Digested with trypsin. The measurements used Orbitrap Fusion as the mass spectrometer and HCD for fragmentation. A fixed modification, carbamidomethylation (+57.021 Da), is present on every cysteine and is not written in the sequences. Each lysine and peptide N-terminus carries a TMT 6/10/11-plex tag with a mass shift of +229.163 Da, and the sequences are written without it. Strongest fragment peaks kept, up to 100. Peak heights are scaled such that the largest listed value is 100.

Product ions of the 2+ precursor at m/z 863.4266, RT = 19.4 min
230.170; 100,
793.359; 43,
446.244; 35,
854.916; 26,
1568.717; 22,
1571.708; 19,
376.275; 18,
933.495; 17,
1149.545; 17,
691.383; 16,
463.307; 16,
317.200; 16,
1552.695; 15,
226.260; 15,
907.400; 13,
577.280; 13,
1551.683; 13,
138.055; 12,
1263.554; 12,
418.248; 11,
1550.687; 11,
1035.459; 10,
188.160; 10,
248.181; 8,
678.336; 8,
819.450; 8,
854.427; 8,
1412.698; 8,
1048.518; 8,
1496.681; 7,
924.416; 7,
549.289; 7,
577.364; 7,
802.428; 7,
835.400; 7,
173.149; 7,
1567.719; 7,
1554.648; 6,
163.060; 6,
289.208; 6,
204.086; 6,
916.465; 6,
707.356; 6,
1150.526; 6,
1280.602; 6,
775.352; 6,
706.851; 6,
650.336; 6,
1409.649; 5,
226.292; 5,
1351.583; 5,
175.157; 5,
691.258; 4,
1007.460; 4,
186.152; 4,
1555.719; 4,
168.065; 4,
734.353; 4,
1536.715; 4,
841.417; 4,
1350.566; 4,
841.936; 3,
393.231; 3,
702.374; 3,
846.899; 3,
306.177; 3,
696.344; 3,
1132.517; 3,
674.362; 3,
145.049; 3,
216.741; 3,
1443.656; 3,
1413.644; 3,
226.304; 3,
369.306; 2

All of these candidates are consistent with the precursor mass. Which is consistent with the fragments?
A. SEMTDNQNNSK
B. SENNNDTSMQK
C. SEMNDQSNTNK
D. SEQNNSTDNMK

Option: A; peptide: SEMTDNQNNSK.

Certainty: 99%
Peak labels: 376.275 [y1], 463.307 [y2], 819.450 [y5], 933.495 [y6], 1048.518 [y7], 1280.602 [y9], 1409.649 [y10], 317.200 [b1], 446.244 [b2], 577.280 [b3], 678.336 [b4], 793.359 [b5], 907.400 [b6], 1035.459 [b7], 1263.554 [b9], 1350.566 [b10], 674.362 [y4-NH3], 802.428 [y5-NH3], 916.465 [y6-NH3], 775.352 [b5-H2O], 289.208 [a1], 418.248 [a2], 549.289 [a3], 650.336 [a4], 1007.460 [a7], 854.427 [p-H2O^2+], 854.916 [p-NH3^2+], 230.170 [intact tag]